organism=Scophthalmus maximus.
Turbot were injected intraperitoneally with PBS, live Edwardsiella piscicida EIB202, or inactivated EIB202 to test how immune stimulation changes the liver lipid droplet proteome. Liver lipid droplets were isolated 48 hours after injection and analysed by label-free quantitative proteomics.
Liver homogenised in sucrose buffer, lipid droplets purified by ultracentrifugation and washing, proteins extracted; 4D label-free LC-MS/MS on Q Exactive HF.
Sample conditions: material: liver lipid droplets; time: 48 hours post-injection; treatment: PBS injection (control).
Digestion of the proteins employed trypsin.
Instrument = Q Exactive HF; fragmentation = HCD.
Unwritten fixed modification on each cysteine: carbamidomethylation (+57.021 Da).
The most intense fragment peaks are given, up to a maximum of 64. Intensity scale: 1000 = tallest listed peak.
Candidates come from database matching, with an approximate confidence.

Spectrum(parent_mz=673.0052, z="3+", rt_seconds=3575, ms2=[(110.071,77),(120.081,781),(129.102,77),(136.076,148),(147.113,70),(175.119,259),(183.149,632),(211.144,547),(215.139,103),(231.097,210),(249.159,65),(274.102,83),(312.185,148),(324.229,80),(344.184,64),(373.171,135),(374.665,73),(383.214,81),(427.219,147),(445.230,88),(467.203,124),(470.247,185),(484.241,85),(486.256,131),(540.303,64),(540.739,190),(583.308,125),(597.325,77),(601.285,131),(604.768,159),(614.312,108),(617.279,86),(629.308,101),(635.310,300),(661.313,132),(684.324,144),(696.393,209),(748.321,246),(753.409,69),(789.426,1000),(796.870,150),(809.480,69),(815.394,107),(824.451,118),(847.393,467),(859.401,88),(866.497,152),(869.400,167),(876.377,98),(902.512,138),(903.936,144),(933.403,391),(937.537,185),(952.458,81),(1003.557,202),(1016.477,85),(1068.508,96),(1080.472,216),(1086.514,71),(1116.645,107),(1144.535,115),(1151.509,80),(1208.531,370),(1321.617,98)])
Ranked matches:
  LPITGDVIGAFGQM(ox)MSAHR: tentative
  LPITGDVIGAFGQMM(ox)SAHR: tentative
The peaks do not settle the modification site.
Observed mass: 2015.994 Da
Peak annotations under the best match:
m/z 110.07: immonium H
m/z 120.08: immonium F
m/z 175.12: y1
m/z 183.15: a2
m/z 211.14: b2
m/z 215.14: int. IT
m/z 274.10: int. TGD
m/z 324.23: b3
m/z 373.17: int. TGDV
m/z 374.67: y6^2
m/z 383.21: y3
m/z 467.20: y8^2
m/z 470.25: y4
m/z 484.24: int. PITGD
m/z 540.74: y9^2
m/z 583.31: int. PITGDV
m/z 597.33: b6
m/z 601.29: y5
m/z 604.77: y11^2
m/z 629.31: y12-CH4SO^2
m/z 635.31: y18^3
m/z 661.31: y12^2
m/z 684.32: y6-CH4SO
m/z 696.39: b7
m/z 748.32: y6
m/z 796.87: y15^2
m/z 809.48: b8
m/z 815.39: y16-CH4SO^2
m/z 847.39: y16^2
m/z 866.50: b9
m/z 869.40: y8-CH4SO
m/z 876.38: y7
m/z 903.94: y17^2
m/z 933.40: y8
m/z 937.54: b10
m/z 952.46: y18^2
m/z 1016.48: y9-CH4SO
m/z 1080.47: y9
m/z 1144.54: y11-CH4SO
m/z 1151.51: y10
m/z 1208.53: y11
m/z 1321.62: y12
Looks chimeric with: TELTLPAGIEFR, charge 2, m/z 673.87; its peaks: b2 231.10, b3 344.18, b4 445.23, y7 789.43, y8 902.51, y9 1003.56, y10 1116.65